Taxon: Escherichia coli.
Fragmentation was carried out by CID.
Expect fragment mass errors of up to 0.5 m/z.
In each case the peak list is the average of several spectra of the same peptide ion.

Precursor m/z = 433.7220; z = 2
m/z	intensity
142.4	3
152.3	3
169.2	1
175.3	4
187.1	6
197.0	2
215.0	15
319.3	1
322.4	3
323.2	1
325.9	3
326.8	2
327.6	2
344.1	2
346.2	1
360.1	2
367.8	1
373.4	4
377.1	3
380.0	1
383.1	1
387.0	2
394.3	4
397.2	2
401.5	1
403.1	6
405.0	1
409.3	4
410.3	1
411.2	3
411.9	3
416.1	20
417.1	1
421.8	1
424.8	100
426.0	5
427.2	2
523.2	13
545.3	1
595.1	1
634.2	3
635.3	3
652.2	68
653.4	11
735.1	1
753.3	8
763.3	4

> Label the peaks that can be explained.
175.3 [y1] | 187.1 [a2] | 215.0 [b2] | 377.1 [y6++] | 409.3 [y3] | 410.3 [y3 isotope] | 424.8 [p-H2O++] | 523.2 [y4] | 634.2 [y5-H2O] | 635.3 [y5-NH3] | 652.2 [y5] | 753.3 [y6]

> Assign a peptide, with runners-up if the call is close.
LTENSFR
Estimated probability: 99%
Other candidates: -

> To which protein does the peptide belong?
UDP-N-acetyl-D-mannosamine dehydrogenase (wecC, P27829), residues 213 to 219.

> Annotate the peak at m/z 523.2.
It is y4 at m/z 523.2: the last 4 residues (NSFR), charge 1+.